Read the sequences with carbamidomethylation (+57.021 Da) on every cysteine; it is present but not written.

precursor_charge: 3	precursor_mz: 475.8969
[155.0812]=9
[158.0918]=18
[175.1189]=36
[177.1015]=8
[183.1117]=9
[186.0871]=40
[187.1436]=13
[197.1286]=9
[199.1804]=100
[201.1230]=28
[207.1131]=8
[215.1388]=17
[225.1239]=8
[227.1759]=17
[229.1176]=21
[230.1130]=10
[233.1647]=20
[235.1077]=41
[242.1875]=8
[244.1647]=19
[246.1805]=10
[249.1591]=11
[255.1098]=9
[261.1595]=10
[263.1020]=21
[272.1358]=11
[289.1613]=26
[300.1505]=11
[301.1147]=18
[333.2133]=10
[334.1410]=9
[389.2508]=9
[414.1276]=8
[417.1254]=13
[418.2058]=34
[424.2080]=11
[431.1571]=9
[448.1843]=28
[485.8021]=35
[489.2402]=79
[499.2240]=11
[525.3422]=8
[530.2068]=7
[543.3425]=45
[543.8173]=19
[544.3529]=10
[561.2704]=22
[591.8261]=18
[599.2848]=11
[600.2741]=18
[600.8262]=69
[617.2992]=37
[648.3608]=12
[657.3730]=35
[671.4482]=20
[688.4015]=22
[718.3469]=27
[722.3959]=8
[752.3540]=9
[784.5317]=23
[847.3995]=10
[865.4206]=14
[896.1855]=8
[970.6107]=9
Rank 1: NADFIFTQAENR (99%)
PTMs: none; Molecular formula: C62H92N18O21; Mass error: +0.3 ppm; Protein: Ornithine carbamoyltransferase (argF, O67607); Taxon: Aquifex aeolicus; Precursor neutral mass: 1424.669 Da
Fragment ions:
175.1189	y1+
289.1613	y2+
418.2058	y3+
489.2402	y4+
617.2992	y5+
718.3469	y6+
865.4206	y7+
186.0871	b2+
301.1147	b3+
448.1843	b4+
561.2704	b5+
272.1358	y2-NH3+
599.2848	y5-H2O+
600.2741	y5-NH3+
300.1505	y5-H2O++
847.3995	y7-H2O+
424.2080	y7-H2O++
431.1571	b4-NH3+
158.0918	a2+
334.1410	int. ADF

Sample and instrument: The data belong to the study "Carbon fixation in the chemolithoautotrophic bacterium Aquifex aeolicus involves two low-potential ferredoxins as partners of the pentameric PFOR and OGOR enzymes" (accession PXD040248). Sample origin: Aquifex aeolicus. Experimental condition: strain: VF5; material: cells; medium: SME mineral medium with thiosulfate under H2/CO2; time: late exponential phase; extract: total protein extract (5% SDS), S-Trap digestion. Enzyme: trypsin. Fragment spectra were generated by HCD and measured on Q Exactive.